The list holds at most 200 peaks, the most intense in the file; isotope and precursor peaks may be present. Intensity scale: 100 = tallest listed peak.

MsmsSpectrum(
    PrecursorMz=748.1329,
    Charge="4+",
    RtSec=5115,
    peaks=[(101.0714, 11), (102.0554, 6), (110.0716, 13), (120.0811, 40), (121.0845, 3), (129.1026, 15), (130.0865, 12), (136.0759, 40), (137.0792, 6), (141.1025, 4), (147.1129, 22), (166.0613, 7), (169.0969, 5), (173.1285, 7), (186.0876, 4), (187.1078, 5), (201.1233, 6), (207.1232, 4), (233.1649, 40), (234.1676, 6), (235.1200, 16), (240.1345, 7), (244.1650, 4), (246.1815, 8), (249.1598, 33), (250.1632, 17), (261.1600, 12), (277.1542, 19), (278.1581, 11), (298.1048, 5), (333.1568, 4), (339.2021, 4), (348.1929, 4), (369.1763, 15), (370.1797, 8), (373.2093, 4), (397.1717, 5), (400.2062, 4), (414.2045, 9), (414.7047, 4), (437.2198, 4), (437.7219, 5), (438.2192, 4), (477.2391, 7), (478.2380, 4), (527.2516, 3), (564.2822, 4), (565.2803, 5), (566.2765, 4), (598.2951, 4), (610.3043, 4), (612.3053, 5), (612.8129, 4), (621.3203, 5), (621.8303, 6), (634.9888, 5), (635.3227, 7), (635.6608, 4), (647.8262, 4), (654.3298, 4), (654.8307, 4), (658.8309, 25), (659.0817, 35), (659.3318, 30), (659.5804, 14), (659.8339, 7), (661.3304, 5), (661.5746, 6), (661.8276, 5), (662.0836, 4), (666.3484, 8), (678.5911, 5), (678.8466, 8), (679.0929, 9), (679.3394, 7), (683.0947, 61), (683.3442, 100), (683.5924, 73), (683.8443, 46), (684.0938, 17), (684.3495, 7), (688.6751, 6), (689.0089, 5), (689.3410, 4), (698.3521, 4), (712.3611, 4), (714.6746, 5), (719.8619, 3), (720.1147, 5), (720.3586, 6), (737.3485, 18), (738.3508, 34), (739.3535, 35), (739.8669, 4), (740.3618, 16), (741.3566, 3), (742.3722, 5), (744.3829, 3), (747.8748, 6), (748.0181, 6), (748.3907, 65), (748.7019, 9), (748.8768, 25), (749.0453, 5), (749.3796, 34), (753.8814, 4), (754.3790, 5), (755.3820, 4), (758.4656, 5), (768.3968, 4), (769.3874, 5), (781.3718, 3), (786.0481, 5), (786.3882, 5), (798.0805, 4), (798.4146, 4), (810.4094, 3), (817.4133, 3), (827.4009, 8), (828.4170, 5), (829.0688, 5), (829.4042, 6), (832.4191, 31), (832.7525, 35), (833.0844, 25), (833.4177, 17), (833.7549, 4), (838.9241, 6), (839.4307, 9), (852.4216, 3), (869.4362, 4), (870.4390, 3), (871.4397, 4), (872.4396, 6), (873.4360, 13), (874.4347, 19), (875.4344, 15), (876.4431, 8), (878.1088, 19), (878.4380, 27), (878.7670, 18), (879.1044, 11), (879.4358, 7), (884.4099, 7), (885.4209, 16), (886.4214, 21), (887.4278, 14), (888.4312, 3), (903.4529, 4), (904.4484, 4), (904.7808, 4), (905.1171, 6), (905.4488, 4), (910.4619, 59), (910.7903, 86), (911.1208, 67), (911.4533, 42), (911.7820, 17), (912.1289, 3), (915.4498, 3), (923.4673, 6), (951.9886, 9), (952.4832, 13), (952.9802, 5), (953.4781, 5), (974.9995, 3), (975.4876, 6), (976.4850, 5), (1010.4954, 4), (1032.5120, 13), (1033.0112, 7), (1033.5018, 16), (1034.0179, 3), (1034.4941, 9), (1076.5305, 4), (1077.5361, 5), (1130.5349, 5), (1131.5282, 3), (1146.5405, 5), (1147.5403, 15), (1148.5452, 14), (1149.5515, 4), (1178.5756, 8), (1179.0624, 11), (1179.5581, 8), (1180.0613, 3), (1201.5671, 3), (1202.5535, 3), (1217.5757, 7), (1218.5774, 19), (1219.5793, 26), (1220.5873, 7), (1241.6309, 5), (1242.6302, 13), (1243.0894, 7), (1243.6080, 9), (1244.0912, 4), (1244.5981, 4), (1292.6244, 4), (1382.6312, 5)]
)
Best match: LFPHCGRLYPEGLAQLARADDYEQVK, fairly confident
PTMs: none; Molecular formula: C134H205N37O39S; Cleavages seen: 16 of 25; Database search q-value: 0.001; Source protein: V-type proton ATPase subunit d 1 (Atp6v0d1, P51863); Organism: Mus musculus; Stretches of unproven order: G6-L8, A14-Q15, L16-D20, Y22-Q24
Peak identities:
683.3442 → y24(4+) M+1
910.7903 → y24(3+) M+1
683.5924 → y24(4+) M+2
911.1208 → y24(3+) M+2
683.0947 → y24(4+)
910.4619 → y24(3+)
683.8443 → y24(4+) M+3
911.4533 → y24(3+) M+3
233.1649 → a2
120.0811 → Imm-F
136.0759 → Imm-Y
659.0817 → y23(4+) M+1
832.7525 → y22(3+) M+1
832.4191 → y22(3+)
659.3318 → y23(4+) M+2
878.4380 → y23(3+) M+1
833.0844 → y22(3+) M+2
658.8309 → y23(4+)
147.1129 → y1
878.1088 → y23(3+)
878.7670 → y23(3+) M+2
833.4177 → y22(3+) M+3
1033.5018 → y18(2+)
129.1026 → y1-H2O
659.5804 → y23(4+) M+3
952.4832 → y17(2+) M+1
110.0716 → Imm-H
261.1600 → b2
130.0865 → y1-NH3
101.0714 → Imm-Q
879.1044 → y23(3+) M+3
951.9886 → y17(2+)
839.4307 → y15(2+) M+1
666.3484 → y5
246.1815 → y2
635.3227 → y17(3+) M+1
234.1676 → a2 M+1
838.9241 → y15(2+)
102.0554 → Imm-E
137.0792 → Imm-Y M+1
720.1147 → y25(4+) M+1
742.3722 → b13(2+)
634.9888 → y17(3+)
952.9802 → y17(2+) M+2
754.3790 → y13(2+) M+1
769.3874 → b14-NH3(2+)
953.4781 → y17(2+) M+3
798.4146 → y21(3+) M+1
903.4529 → y16(2+)
753.8814 → y13(2+)
798.0805 → y21(3+)
654.8307 → y11(2+) M+1
654.3298 → y11(2+)
635.6608 → y17(3+) M+2
121.0845 → Imm-F M+1
719.8619 → y25(4+)
915.4498 → b24(3+)
781.3718 → y6
810.4094 → y14(2+)

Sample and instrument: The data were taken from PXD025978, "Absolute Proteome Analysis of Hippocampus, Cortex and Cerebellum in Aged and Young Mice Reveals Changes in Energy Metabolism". Organism(s): Mus musculus. Brain regions lysed in SDS; MED FASP digestion with LysC then trypsin without cysteine alkylation; LC-MS/MS on Q Exactive HF; MaxQuant analysis with total protein approach quantification. Sample details: strain: C57BL/10J; extract: SDS lysate, MED FASP LysC and trypsin digest. The protease here was trypsin. Instrument: Q Exactive HF; fragmentation: HCD.